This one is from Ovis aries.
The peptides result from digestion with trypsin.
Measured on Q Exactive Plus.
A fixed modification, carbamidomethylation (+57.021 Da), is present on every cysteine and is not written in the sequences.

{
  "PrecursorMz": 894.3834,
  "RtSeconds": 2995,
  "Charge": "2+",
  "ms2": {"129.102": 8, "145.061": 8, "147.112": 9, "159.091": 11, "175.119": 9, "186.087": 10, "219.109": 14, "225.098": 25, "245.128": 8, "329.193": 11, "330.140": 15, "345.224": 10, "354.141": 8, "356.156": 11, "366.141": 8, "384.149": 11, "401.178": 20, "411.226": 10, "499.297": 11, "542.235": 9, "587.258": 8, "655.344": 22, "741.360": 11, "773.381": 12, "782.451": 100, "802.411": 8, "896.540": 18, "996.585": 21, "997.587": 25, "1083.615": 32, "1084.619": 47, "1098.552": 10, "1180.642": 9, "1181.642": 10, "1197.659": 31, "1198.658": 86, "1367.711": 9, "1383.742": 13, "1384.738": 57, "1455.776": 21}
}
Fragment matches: [(147.112, "y1 +K"), (411.226, "y3 +TY"), (655.344, "y5 +PF"), (802.411, "y6 +F"), (225.098, "b2 +SH"), (354.141, "b3 +E"), (129.102, "y1-H2O")]
Hits:
#1 SHEDEECVFPFTYK | high
Modified residues: only the fixed ones | Chemical formula: C80H110N18O27S | Monoisotopic mass: 1786.7509 Da | Mass error: +0.8 ppm | Matched intensity: 12% | Bond coverage: 6 of 13 | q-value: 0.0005 | Cleavage: one end was not made by the enzyme | Order taken from the database: S1-H2, D4-V8, P10-F11, T12-Y13